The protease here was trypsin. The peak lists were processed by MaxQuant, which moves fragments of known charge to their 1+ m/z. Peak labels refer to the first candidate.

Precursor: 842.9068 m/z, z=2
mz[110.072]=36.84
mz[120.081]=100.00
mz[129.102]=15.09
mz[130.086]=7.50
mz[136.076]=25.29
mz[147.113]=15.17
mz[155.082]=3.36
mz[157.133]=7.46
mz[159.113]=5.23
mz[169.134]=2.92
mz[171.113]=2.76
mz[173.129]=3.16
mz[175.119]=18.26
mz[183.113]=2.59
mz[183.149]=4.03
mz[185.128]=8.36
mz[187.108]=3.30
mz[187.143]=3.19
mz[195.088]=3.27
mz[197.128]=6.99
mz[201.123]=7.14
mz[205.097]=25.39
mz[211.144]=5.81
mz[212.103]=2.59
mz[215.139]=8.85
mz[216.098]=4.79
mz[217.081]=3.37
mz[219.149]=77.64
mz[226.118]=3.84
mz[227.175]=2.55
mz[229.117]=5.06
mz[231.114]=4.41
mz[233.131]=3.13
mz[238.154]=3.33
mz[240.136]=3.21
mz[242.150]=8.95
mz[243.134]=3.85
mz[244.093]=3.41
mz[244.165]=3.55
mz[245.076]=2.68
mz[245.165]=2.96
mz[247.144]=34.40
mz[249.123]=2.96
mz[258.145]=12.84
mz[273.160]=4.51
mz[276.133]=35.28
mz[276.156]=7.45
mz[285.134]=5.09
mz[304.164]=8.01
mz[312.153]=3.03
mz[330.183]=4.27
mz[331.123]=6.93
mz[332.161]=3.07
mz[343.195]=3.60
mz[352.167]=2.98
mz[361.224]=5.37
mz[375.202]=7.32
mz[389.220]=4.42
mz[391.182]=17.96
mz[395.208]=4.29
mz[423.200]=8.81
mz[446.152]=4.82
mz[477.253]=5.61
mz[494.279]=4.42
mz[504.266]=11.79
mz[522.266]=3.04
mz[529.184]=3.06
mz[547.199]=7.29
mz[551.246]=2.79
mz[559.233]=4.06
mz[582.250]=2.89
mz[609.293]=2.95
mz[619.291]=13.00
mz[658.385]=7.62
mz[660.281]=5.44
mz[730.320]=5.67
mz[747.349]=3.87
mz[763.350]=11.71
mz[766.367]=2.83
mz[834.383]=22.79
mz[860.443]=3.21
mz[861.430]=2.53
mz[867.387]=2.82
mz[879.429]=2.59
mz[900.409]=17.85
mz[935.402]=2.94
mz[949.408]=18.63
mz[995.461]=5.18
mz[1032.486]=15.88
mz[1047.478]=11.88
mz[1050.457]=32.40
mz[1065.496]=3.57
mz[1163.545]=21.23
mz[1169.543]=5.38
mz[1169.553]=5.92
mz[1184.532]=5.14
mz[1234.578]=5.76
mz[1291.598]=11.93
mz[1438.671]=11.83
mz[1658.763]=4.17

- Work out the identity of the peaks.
  147.113 (y1), 276.156 (y2), 391.182 (y3), 504.266 (y4), 619.291 (y5), 747.349 (y6), 834.383 (y7), 949.408 (y8), 1050.457 (y9), 1163.545 (y10), 1234.578 (y11), 1291.598 (y12), 1438.671 (y13), 247.144 (b2), 522.266 (b5), 129.102 (y1-H2O), 130.086 (y1-NH3), 258.145 (y2-H2O), 730.320 (y6-NH3), 219.149 (a2), 494.279 (a5), 157.133 (internal-AL-CO), 185.128 (internal-AL), 187.143 (internal-LT-CO), 197.128 (internal-LT-H2O), 201.123 (internal-DI-CO), 205.097 (internal-FG), 215.139 (internal-LT), 216.098 (internal-SQ), 217.081 (internal-TD), 229.117 (internal-DI), 242.150 (internal-GAL), 244.093 (internal-QD), 245.076 (internal-DE), 276.133 (internal-FGA), 304.164 (internal-VFG), 331.123 (internal-DSQ), 343.195 (internal-GALT), 375.202 (internal-VFGA), 389.220 (internal-FGAL), 446.152 (internal-DSQD), 120.081 (immonium F)

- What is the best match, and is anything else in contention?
  FVFGALTDSQDIDEK (confidence 99%)

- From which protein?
  Copper homeostasis protein cutC homolog (SFRICE_009151, A0A2H1WUY5, Spodoptera frugiperda), residues 88 to 102.